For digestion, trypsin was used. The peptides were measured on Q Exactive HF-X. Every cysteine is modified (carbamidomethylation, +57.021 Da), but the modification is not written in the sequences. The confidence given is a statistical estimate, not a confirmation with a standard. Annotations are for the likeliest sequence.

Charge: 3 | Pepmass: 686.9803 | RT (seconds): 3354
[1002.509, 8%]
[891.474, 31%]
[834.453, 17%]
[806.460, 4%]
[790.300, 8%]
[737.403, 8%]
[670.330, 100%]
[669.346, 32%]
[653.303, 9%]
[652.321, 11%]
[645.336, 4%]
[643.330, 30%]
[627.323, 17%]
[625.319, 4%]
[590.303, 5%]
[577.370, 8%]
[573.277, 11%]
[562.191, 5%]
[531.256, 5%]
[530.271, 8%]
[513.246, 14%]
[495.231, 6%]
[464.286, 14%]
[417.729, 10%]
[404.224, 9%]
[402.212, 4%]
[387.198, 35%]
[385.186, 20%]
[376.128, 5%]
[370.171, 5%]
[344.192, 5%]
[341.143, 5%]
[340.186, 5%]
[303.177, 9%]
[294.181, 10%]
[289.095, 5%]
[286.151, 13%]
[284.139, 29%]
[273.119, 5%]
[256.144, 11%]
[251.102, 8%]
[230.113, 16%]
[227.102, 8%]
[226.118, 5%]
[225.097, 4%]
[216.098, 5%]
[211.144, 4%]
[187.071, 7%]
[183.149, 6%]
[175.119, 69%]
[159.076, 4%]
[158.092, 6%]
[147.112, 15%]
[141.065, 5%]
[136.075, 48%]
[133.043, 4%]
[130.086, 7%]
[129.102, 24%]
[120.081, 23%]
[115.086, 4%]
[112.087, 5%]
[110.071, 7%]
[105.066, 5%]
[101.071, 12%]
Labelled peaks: 147.112 -> y1, 294.181 -> y2, 464.286 -> y4, 577.370 -> y5, 737.403 -> y6, 834.453 -> y7, 417.729 -> y7++, 891.474 -> y8, 187.071 -> b2, 562.191 -> b5, 790.300 -> b7, 129.102 -> y1-H2O, 130.086 -> y1-NH3, 1002.509 -> y9-NH3, 159.076 -> a2, 273.119 -> SQG internal, 370.171 -> SQGP internal, 376.128 -> SCQ internal, 101.071 -> immonium Q, 120.081 -> immonium F, 133.043 -> immonium C(cam), 136.075 -> immonium Y
Best candidate: ADSCQLDYSQGPCLGLFK
P(correct): 99%
Modified residues: only the fixed ones | Chemical formula: C88H135N23O30S2 | Error: +0.2 ppm | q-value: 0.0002 | Observed mass: 2057.919 Da | Stretches of unproven order: A1-D2, S3-Q5, L6-D7, Y8-Q10, G15-L16